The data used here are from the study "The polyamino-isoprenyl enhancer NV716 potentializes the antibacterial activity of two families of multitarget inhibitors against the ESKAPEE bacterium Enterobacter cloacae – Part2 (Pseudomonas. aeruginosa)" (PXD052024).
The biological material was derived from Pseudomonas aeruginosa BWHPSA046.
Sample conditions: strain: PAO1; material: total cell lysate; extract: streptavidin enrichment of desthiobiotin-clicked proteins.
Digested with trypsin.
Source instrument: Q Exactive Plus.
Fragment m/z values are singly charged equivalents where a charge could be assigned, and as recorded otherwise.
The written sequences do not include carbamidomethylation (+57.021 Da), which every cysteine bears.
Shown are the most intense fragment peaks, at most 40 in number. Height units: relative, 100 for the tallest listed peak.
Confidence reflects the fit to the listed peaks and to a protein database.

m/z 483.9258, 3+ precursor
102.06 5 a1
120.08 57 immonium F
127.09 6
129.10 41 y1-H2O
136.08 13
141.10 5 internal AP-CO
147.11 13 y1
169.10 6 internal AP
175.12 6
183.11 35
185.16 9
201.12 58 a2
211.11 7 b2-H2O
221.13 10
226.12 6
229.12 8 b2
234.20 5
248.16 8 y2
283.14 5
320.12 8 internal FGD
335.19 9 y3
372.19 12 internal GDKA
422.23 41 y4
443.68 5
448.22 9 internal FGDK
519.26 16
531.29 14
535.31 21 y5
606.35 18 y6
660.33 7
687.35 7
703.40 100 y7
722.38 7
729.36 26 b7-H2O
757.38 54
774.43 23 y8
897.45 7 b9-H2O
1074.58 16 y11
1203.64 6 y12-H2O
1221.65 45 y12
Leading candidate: EVFGDKAPAISSTK
ID confidence: 0.99
Modifications: none
Elemental formula: C64H104N16O22
Calculated monoisotopic mass: 1448.7511 Da
Explained intensity: 73%
Backbone bonds with an ion: 10 of 13
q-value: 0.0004